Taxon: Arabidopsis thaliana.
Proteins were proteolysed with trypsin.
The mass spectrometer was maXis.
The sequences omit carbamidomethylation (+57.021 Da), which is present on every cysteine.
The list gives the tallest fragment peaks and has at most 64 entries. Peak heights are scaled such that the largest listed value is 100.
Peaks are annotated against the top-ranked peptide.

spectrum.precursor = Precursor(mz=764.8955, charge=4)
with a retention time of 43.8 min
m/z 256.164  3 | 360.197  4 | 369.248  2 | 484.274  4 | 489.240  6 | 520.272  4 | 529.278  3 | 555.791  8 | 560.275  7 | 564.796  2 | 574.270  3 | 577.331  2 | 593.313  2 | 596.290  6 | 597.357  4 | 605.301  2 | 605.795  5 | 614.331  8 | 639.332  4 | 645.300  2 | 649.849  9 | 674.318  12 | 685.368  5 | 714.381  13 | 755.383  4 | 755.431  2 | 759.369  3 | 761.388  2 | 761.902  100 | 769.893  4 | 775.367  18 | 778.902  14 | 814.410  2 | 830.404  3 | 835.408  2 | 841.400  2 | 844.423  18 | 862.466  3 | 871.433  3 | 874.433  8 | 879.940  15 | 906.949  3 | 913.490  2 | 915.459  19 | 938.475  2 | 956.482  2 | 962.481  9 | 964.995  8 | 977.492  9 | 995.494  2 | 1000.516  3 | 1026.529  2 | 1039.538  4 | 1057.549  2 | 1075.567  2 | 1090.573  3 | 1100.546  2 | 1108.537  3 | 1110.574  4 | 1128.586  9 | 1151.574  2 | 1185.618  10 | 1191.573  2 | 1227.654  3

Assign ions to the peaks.
y3 360.197
y4 489.240
y5 560.275
y6 674.318
y7 775.367
y8 874.433
y11 1185.618
y11^2 593.313
y14^2 714.381
y15^2 778.902
y16^2 844.423
y17^2 879.940
y18^2 915.459
y19^2 964.995
y20^2 1000.516
y23^2 1151.574
b3 256.164
b4 369.248
b5 484.274
b6 597.357
b8 755.431
b11 1057.549
b12 1128.586
b13 1227.654
y15-H2O^2 769.893
y17-NH3^2 871.433
y18-NH3^2 906.949
y19-NH3^2 956.482
b11-H2O 1039.538
b12-H2O 1110.574
b22-H2O^2 1026.529

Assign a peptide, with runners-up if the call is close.
VVGIDLGTTNSAVAAMEGGKPTIVTNAEGQR - 0.99